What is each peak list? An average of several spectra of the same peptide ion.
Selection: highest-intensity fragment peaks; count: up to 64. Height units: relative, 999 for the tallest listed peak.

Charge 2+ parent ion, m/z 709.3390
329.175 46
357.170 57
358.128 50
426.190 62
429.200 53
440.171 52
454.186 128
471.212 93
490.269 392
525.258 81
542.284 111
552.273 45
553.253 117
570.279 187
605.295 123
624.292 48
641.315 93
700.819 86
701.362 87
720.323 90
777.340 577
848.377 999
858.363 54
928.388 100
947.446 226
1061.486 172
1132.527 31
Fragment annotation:
329.175	a4
357.170	b4
358.128	internal-N[Deamidated]GAN
454.186	b5-NH3
471.212	b5
490.269	y4
542.284	a6
552.273	b6-H2O
553.253	b6-NH3
570.279	b6
605.295	y5
624.292	b7-NH3
641.315	b7
700.819	prec-NH3(2+)
720.323	y6
777.340	y7
848.377	y8
928.388	b10
947.446	y9
1061.486	y10
1132.527	y11
Rank 1: LN[Deamidated]GANVAGDDPFAR
Confidence in the match: secure, 99%
Calculated mass: 1416.6634 Da; Matched intensity: 91%; Order taken from the database: L1-G3, P11-R14

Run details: The sample derives from Zea mays. Fragmented by CID.